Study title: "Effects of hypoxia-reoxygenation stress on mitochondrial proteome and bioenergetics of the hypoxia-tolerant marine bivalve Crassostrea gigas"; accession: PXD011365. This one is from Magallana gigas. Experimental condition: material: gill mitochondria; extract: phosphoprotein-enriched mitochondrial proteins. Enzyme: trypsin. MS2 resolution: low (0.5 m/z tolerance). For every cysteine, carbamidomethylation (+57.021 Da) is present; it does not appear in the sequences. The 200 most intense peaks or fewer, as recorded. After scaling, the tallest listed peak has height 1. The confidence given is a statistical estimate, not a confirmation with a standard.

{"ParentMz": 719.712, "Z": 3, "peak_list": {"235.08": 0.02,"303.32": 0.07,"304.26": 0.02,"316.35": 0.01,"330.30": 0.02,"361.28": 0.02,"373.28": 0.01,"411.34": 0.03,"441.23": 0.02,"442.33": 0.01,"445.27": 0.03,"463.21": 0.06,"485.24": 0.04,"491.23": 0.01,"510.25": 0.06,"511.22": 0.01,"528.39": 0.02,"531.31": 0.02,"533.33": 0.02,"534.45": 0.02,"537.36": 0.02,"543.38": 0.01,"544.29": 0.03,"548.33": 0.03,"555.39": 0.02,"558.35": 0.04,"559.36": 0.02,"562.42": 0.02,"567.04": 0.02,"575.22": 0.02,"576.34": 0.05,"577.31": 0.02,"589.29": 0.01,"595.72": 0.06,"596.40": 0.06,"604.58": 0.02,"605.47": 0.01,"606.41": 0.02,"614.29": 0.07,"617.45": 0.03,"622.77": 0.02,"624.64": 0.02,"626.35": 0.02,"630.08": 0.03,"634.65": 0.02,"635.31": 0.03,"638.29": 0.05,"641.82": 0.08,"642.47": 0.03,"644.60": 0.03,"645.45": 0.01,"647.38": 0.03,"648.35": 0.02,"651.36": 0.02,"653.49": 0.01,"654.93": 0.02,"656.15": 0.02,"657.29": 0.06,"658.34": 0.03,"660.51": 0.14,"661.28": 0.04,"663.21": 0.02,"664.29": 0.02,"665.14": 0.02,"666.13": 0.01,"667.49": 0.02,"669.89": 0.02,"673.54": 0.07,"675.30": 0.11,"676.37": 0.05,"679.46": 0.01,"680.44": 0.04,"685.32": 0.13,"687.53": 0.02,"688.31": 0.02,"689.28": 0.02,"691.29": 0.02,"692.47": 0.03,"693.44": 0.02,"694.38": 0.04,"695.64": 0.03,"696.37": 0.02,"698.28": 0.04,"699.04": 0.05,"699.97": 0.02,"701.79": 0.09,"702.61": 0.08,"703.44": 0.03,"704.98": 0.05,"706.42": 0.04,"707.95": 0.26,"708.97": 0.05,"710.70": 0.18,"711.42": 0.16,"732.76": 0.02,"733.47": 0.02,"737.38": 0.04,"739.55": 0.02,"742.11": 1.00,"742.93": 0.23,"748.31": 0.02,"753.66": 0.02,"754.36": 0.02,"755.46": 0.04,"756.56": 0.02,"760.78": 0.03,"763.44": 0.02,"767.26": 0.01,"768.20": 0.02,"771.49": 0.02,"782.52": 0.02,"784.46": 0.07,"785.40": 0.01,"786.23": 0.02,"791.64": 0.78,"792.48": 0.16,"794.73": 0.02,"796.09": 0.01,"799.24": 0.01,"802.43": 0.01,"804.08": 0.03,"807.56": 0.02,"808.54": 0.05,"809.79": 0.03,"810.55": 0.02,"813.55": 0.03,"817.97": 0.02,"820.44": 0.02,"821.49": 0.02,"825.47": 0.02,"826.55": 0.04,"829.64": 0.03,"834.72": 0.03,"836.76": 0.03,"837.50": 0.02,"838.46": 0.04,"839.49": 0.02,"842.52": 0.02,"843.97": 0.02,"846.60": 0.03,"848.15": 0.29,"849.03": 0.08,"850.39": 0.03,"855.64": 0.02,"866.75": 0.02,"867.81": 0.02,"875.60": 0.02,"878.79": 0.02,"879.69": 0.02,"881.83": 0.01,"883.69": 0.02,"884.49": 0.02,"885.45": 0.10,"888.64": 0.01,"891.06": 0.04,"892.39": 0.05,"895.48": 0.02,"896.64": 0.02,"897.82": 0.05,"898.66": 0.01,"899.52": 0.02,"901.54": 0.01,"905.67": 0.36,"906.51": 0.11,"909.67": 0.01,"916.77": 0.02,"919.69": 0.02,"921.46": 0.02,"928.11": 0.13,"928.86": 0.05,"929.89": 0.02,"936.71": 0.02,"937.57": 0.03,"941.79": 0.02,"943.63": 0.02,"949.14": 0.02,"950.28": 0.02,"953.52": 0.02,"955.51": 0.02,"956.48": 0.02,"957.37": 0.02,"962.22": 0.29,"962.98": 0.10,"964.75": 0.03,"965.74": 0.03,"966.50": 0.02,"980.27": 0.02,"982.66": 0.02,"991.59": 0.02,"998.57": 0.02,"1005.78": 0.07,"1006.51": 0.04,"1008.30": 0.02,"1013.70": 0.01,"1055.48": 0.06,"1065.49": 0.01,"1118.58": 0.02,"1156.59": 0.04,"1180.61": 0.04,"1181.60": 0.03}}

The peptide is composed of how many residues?
Residues: 18.

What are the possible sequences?
FSLDLVYEPTAIFKDDKR (99%)

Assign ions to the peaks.
742.11 [y12^2+], 791.64 [y13^2+], 905.67 [y15^2+], 848.15 [y14^2+], 962.22 [y16^2+], 660.51 [y11^2+], 928.11 [b16^2+], 675.30 [b6 or b12^2+], 303.32 [y2], 463.21 [b4], 576.34 [b5], 808.54 [y6], 838.46 [b7], 577.31 [b5 iso1], 235.08 [b2], 839.49 [b7 iso1]

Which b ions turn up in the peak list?
b2, b4, b5, b7 and b16.

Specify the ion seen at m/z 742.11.
The ion y12^2+ gives the peak at m/z 742.11; it corresponds to the last 12 residues (YEPTAIFKDDKR), charge 2+.

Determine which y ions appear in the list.
y2, y6, y11, y12, y13, y14, y15 and y16.